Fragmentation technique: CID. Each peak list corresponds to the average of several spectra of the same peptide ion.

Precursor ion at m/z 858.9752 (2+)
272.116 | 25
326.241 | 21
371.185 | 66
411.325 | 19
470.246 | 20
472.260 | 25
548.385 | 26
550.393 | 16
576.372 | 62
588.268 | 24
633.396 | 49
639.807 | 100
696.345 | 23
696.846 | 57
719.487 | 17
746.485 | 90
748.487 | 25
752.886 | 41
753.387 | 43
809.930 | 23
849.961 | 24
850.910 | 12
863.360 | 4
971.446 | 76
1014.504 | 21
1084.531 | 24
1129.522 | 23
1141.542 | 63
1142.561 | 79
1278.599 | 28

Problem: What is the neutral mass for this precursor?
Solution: With 1.00728 as the proton mass, (m/z − 1.00728) × 2 = 1715.936 Da.

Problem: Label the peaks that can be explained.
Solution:
  588.268 y4
  971.446 y8
  1084.531 y9
  1141.542 y10
  1278.599 y11
  639.807 y11^2
  696.345 y12^2
  752.886 y13^2
  326.241 b3
  576.372 b5
  633.396 b6
  746.485 b7
  548.385 a5
  849.961 precursor-18^2
  753.387 y13^2 M+1
  1142.561 y10 M+1

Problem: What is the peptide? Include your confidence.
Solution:
* VLLIHGLPSQAYSYR 99%

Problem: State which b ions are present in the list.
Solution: b3, b5, b6 and b7.

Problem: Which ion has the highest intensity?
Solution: That's y11^2 at m/z 639.807, in other words the last 11 residues (HGLPSQAYSYR), charge 2+.

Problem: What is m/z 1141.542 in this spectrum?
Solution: That peak, m/z 1141.542, is y10: the last 10 residues (GLPSQAYSYR), charge 1+.